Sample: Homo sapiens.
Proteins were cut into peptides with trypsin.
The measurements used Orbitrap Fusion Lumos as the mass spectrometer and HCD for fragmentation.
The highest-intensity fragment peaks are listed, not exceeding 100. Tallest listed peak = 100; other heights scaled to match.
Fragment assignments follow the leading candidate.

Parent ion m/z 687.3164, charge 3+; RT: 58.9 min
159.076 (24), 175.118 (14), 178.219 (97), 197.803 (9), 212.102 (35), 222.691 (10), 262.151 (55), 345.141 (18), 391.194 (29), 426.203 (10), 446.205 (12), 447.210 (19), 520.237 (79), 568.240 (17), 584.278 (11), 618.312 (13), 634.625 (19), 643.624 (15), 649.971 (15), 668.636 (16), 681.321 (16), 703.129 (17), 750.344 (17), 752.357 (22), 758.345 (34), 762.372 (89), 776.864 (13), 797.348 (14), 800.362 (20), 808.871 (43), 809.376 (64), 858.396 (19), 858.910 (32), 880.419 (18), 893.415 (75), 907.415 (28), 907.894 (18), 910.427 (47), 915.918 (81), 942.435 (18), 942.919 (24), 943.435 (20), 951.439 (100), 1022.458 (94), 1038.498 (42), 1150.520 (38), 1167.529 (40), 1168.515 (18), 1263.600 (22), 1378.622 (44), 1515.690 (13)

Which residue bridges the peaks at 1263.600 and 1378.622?
Gap 115.022: aspartate (D), residue mass 115.027.

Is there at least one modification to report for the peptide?
Reportable modification: yes; a diglycine remnant of ubiquitin on K13.

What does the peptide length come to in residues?
Its length is 17 residues.

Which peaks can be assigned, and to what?
175.118,y1
262.151,y2
391.194,y3
520.237,y4
762.372,y5
893.415,y6
447.210,y6(2+)
1022.458,y7
1150.520,y8
1263.600,y9
1378.622,y10
1515.690,y11
758.345,y11(2+)
808.871,y12(2+)
858.396,y13(2+)
915.918,y14(2+)
951.439,y15(2+)
634.625,y15(3+)
159.076,b2
345.141,b4
797.348,b8
910.427,b9
1038.498,b10
1167.529,b11
800.362,y12-17(2+)
907.415,y14-17(2+)
942.435,y15-18(2+)
942.919,y15-17(2+)
212.102,b3-18
426.203,b5-18
681.321,p-18(3+)
809.376,y12(2+)+i

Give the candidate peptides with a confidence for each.
GTADVTHDLQEMK[+114.0429]EESR 99%